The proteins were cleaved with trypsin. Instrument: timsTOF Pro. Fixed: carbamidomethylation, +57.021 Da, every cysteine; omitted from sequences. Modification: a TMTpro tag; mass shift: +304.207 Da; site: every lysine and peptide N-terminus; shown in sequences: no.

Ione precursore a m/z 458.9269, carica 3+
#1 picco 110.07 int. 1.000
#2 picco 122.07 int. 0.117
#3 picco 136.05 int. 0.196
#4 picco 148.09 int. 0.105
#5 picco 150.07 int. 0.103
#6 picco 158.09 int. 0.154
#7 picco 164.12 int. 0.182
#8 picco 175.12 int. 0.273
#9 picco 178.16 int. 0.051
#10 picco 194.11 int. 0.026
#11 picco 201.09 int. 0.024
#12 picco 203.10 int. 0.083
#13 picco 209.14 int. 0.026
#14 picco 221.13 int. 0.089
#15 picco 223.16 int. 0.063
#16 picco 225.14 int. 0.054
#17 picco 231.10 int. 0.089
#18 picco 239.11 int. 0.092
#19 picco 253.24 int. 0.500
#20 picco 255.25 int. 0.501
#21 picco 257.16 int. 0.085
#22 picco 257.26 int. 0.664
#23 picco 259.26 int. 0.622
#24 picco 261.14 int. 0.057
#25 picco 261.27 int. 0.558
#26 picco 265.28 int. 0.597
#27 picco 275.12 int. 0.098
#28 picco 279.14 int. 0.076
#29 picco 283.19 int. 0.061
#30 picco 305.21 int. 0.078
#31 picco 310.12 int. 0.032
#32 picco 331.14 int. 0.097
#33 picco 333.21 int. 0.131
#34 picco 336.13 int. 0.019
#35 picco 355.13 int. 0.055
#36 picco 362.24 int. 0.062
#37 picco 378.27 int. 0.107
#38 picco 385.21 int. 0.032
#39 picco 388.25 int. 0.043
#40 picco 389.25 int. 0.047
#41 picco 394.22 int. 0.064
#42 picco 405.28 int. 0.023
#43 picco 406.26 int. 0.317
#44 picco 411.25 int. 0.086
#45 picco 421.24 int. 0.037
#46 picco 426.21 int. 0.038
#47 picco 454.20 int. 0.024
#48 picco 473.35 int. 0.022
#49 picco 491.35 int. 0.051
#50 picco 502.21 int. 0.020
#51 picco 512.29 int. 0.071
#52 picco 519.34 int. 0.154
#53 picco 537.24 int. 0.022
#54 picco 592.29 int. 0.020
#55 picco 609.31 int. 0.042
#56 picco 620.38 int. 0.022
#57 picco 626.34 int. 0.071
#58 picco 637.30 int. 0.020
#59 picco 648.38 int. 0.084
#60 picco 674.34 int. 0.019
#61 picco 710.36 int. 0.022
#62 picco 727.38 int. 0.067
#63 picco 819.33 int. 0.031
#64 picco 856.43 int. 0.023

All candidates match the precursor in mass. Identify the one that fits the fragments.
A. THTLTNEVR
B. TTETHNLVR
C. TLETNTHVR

Candidate C: TLETNTHVR.

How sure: near certain, 99%
Annotated peaks: 175.12: y_1, 411.25: y_3, 512.29: y_4, 626.34: y_5, 727.38: y_6, 856.43: y_7, 406.26: b_1, 519.34: b_2, 648.38: b_3, 158.09: y_1-NH3, 257.16: y_2-NH3, 394.22: y_3-NH3, 609.31: y_5-NH3, 710.36: y_6-NH3, 378.27: a_1, 491.35: a_2, 620.38: a_3, 454.20: int TNTH, 110.07: imm H, 305.21: intact tag